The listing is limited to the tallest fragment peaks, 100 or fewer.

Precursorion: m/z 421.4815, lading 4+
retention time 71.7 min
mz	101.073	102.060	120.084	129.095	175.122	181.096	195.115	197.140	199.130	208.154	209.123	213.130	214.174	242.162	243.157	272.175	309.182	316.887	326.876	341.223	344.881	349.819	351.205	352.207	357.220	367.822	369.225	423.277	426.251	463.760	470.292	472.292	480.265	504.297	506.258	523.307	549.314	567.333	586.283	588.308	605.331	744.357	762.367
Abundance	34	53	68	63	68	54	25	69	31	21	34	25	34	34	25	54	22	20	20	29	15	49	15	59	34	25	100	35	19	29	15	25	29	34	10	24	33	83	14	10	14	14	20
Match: KLDFEEIQIPTPPR
Certainty: 0.90
Calculated mass: 1681.9039 Da; Intensity explained: 41%; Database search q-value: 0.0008; Organism: Corynebacterium glutamicum; Precursor neutral mass: 1681.897 Da
Labelled peaks: 369.225: y3, 567.333: y5, 120.084: Imm-F, 175.122: y1, 352.207: y3-NH3, 272.175: y2, 101.073: Imm-Q, 357.220: b3, 504.297: b4, 549.314: y5-H2O, 762.367: b6, 744.357: b6-H2O

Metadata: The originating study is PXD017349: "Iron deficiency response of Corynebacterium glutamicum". Sampled organism(s): Corynebacterium glutamicum ATCC 13032. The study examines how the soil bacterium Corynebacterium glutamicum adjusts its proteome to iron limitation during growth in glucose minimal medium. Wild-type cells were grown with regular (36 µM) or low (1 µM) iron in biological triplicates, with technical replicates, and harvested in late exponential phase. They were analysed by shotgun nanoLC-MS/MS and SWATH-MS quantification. Sample details: strain: ATCC 13032; genotype: wild type; material: cells; medium: glucose minimal medium; time: late exponential phase; treatment: regular iron; dose: 36 µM iron. The proteins had been digested by trypsin. Mass spectrometer: TripleTOF 6600.